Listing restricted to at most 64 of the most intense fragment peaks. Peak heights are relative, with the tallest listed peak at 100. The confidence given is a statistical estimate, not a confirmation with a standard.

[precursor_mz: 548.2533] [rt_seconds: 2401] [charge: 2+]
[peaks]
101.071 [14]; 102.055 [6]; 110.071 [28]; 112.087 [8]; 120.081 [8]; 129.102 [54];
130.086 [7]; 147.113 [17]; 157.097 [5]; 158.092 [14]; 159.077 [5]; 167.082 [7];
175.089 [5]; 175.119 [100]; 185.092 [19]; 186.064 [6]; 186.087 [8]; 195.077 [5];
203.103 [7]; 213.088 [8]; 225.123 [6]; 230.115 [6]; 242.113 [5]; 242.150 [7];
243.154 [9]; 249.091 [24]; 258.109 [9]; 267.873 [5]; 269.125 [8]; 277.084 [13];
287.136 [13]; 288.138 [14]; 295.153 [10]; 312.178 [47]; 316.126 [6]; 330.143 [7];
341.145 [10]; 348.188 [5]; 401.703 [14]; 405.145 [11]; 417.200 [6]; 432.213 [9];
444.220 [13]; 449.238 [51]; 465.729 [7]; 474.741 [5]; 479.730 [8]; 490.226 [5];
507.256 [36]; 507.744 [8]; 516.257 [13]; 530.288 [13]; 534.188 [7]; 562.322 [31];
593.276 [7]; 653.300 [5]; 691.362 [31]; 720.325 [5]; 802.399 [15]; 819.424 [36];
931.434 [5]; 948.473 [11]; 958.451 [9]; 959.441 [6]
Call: M(ox)EQELHHR
How sure: almost certain, 99%
Modified residues: oxidation on M1; Elemental formula: C44H70N16O15S; Cleavages seen: 7 of 7; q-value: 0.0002; Observed mass: 1094.492 Da
Interpreted peaks: y1 (175.12) | y2 (312.18) | y3 (449.24) | y4 (562.32) | y5 (691.36) | y6 (819.42) | y7 (948.47) | y7(2+) (474.74) | b2 (277.08) | b3 (405.15) | b4 (534.19) | y1-NH3 (158.09) | y2-NH3 (295.15) | y3-NH3 (432.21) | y6-NH3 (802.40) | y6-NH3(2+) (401.70) | y7-NH3 (931.43) | y7-H2O(2+) (465.73) | b2-CH4SO (213.09) | b3-CH4SO (341.15) | a2 (249.09) | precursor-CH4SO(2+) (516.26) | EQ-CO internal (230.12) | EQ internal (258.11) | imm(Q) (101.07) | imm(E) (102.06) | imm(H) (110.07) | imm(R-NH3) (112.09)

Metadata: Sample conditions: organism: human gut metagenome; material: feces; clinical group: healthy. Proteins were proteolysed with trypsin. Instrument used: orbitrap. Fragmentation used: HCD.